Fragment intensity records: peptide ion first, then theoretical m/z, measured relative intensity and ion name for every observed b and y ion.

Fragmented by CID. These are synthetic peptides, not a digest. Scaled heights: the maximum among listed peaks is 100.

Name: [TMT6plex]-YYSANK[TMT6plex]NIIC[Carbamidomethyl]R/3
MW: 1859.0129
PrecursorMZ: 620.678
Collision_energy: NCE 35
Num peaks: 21
175.119 1 y1
335.150 4 y2
393.234 18 b1
448.234 7 y3
516.813 6 y6²⁺
556.297 13 b2
561.318 7 y4
573.834 8 y7²⁺
593.337 26 b6²⁺
609.353 10 y8²⁺
643.329 10 b3
650.359 80 b7²⁺
652.869 22 y9²⁺
675.361 7 y5
706.901 100 b8²⁺
714.366 5 b4
734.401 62 y10²⁺
763.443 69 b9²⁺
828.409 6 b5
843.458 47 b10²⁺
1146.661 1 y7

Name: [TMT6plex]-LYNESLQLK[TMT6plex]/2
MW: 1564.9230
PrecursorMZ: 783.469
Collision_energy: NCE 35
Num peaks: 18
343.254 67 b1
376.276 100 y1
473.792 5 y6²⁺
489.360 68 y2
506.318 45 b2
612.345 3 y8²⁺
617.418 53 y3
620.361 32 b3
730.502 27 y4
749.403 70 b4
817.534 70 y5
836.435 28 b5
946.577 24 y6
949.519 27 b6
1060.620 37 y7
1077.578 41 b7
1190.662 19 b8
1223.683 40 y8

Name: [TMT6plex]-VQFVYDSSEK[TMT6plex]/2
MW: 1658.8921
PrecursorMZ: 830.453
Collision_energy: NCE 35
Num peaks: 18
329.239 19 b1
376.276 20 y1
457.297 21 b2
505.318 6 y2
592.350 9 y3
604.366 23 b3
679.382 100 y4
703.434 32 b4
794.409 17 y5
866.497 11 b5
957.473 35 y6
981.524 75 b6
1056.541 19 y7
1068.556 5 b7
1155.588 2 b8
1203.609 21 y8
1284.631 10 b9
1331.668 22 y9

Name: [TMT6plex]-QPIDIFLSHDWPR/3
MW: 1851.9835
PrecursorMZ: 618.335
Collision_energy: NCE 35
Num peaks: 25
175.119 1 y1
272.172 10 y2
355.672 20 y5²⁺
358.229 15 b1
399.188 29 y6²⁺
455.730 17 y7²⁺
458.251 73 y3
529.264 29 y8²⁺
568.366 7 b3
573.278 35 y4
585.806 74 y9²⁺
640.864 7 b9²⁺
683.393 95 b4
698.377 64 b10²⁺
710.337 38 y5
748.388 13 y12²⁺
791.417 21 b11²⁺
796.477 66 b5
797.369 100 y6
839.943 4 b12²⁺
910.453 29 y7
943.545 40 b6
1056.629 12 b7
1057.521 18 y8
1143.661 7 b8

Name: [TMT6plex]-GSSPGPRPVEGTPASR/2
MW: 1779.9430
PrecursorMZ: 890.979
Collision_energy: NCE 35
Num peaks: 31
374.224 4 b2
430.241 12 y4
461.256 10 b3
531.289 2 y5
558.308 2 b4
583.817 2 y11²⁺
588.310 70 y6
597.327 8 b10²⁺
615.330 7 b5
625.838 2 b11²⁺
660.855 33 y13²⁺
676.362 4 b12²⁺
704.371 11 y14²⁺
712.383 1 b6
717.353 3 y7
747.887 3 y15²⁺
760.407 14 b14²⁺
803.923 28 b15²⁺
816.421 4 y8
868.484 100 b7
913.474 27 y9
1064.605 5 b9
1166.628 6 y11
1193.648 68 b10
1223.649 1 y12
1250.669 4 b11
1320.702 4 y13
1351.717 13 b12
1448.770 1 b13
1519.807 4 b14
1606.839 21 b15

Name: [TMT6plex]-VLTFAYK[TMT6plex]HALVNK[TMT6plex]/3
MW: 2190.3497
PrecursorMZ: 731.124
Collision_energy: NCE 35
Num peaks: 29
329.239 14 b1
376.276 52 y1
442.323 9 b2
455.787 2 y6²⁺
490.319 27 y2
543.370 11 b3
589.387 26 y3
634.416 10 y7²⁺
641.402 41 b7²⁺
690.439 9 b4
702.471 49 y4
709.932 100 b8²⁺
715.948 25 y8²⁺
745.450 37 b9²⁺
751.466 16 y9²⁺
761.476 13 b5
773.508 30 y5
801.992 28 b10²⁺
825.001 15 y10²⁺
851.526 28 b11²⁺
875.524 31 y11²⁺
908.548 21 b12²⁺
910.567 29 y6
924.539 8 b6
932.066 27 y12²⁺
1267.825 1 y7
1281.797 2 b7
1418.856 1 b8
1489.893 1 b9

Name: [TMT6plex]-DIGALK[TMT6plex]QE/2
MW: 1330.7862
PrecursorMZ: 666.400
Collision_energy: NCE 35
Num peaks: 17
276.119 1 y2
345.197 88 b1
409.253 2 y5²⁺
458.281 38 b2
494.305 3 y7²⁺
515.303 30 b3
528.845 100 b6²⁺
586.340 44 b4
592.874 97 b7²⁺
633.377 42 y3
699.424 33 b5
746.461 33 y4
817.498 19 y5
874.520 89 y6
987.604 63 y7
1056.682 5 b6
1184.740 1 b7

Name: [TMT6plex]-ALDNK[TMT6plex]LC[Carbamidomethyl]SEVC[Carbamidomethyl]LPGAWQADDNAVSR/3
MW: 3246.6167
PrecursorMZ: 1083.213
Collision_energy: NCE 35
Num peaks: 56
414.291 3 b2
432.257 1 y4
500.813 2 b5²⁺
529.318 23 b3
546.299 20 y5
557.355 3 b6²⁺
616.786 1 y11²⁺
637.371 5 b7²⁺
643.361 3 b4
661.326 17 y6
680.887 4 b8²⁺
693.823 18 y13²⁺
745.408 33 b9²⁺
750.365 3 y14²⁺
776.353 6 y7
794.942 21 b10²⁺
830.381 9 y15²⁺
847.390 12 y8
874.957 53 b11²⁺
931.499 58 b12²⁺
944.436 1 y17²⁺
975.449 13 y9
980.026 4 b13²⁺
1000.619 5 b5
1008.537 14 b14²⁺
1044.055 21 b15²⁺
1067.968 3 y19²⁺
1113.703 3 b6
1124.510 1 y20²⁺
1137.095 7 b16²⁺
1161.528 17 y10
1201.124 12 b17²⁺
1232.565 5 y11
1236.643 7 b18²⁺
1273.734 2 b7
1289.587 9 y12
1294.156 22 b19²⁺
1303.139 3 y21²⁺
1351.670 25 b20²⁺
1360.766 38 b8
1386.640 100 y13
1408.691 4 b21²⁺
1417.674 4 y23²⁺
1444.210 5 b22²⁺
1474.216 5 y24²⁺
1489.808 5 b9
1493.744 6 b23²⁺
1499.724 9 y14
1537.260 7 b24²⁺
1588.877 5 b10
1659.754 13 y15
1748.908 4 b11
1758.823 4 y16
1861.992 15 b12
1887.865 1 y17
1974.897 1 y18

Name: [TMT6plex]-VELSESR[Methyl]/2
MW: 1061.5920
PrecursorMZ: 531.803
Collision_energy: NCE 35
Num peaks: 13
189.135 8 y1
246.624 2 y4²⁺
276.167 87 y2
329.239 8 b1
405.209 1 y3
458.281 16 b2
492.241 5 y4
571.365 8 b3
605.325 14 y5
658.397 11 b4
734.368 14 y6
787.440 100 b5
874.472 17 b6

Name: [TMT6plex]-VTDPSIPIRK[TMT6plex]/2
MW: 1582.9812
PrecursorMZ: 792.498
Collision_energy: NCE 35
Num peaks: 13
329.239 5 b1
376.276 5 y1
430.286 3 b2
520.345 100 y7²⁺
545.313 77 b3
604.864 2 b9²⁺
729.398 2 b5
742.514 11 y4
842.482 4 b6
855.598 2 y5
1039.682 91 y7
1208.720 3 b9
1255.757 5 y9